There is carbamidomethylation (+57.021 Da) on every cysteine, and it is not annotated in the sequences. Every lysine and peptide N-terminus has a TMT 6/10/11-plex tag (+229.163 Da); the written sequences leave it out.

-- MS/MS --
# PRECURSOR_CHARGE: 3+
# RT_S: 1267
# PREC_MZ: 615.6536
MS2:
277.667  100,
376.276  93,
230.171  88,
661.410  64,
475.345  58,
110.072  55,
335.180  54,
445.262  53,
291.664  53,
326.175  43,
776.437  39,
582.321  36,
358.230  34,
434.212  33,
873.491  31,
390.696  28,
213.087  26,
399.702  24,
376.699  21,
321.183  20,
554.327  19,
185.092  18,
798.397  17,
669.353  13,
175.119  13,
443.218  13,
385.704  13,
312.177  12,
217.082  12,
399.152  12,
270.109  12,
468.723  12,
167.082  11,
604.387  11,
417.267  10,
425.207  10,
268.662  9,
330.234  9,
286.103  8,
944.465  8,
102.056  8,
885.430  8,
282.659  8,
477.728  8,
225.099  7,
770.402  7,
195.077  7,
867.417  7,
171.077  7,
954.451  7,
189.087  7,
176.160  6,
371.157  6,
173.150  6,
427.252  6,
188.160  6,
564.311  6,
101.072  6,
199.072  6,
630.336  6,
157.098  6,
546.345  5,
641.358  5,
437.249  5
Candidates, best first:
1. QSHSESSPDGEVK (prob. 0.99)
Modifications: only the fixed ones
Theoretical neutral mass: 1843.9318 Da
Backbone bonds with an ion: 12 of 12
Source protein: Serine/arginine repetitive matrix protein 2 (Srrm2, Q8BTI8)
Order not shown by the fragments: none
Labelled peaks:
101.072 Q immonium
102.056 E immonium
110.072 H immonium
157.098 int(SP-CO)
167.082 int(SP-H2O)
185.092 int(SP)
189.087 int(SE-CO)
199.072 int(SE-H2O)
213.087 int(PD)
217.082 int(SE)
225.099 int(SH)
230.171 tag ion
270.109 int(PDG)
282.659 b3-H2O(2+)
291.664 b3(2+)
326.175 b4-H2O(2+)
330.234 a1
335.180 b4(2+)
358.230 b1
376.276 y1
390.696 b5-H2O(2+)
399.152 int(PDGE)
399.702 b5(2+)
417.267 a2
427.252 b2-H2O
434.212 b6-H2O(2+)
437.249 y6(2+)
443.218 b6(2+)
445.262 b2
475.345 y2
477.728 b7-H2O(2+)
554.327 a3
564.311 b3-H2O
582.321 b3
604.387 y3
641.358 a4
661.410 y4
669.353 b4
770.402 a5
776.437 y5
798.397 b5
867.417 b6-H2O
873.491 y6
885.430 b6
954.451 b7-H2O

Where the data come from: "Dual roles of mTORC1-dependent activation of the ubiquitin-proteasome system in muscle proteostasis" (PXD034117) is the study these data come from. The sample was obtained from Mus musculus. Sample details: material: skeletal muscle. Protein digestion was performed with trypsin. MS instrument: Q Exactive HF.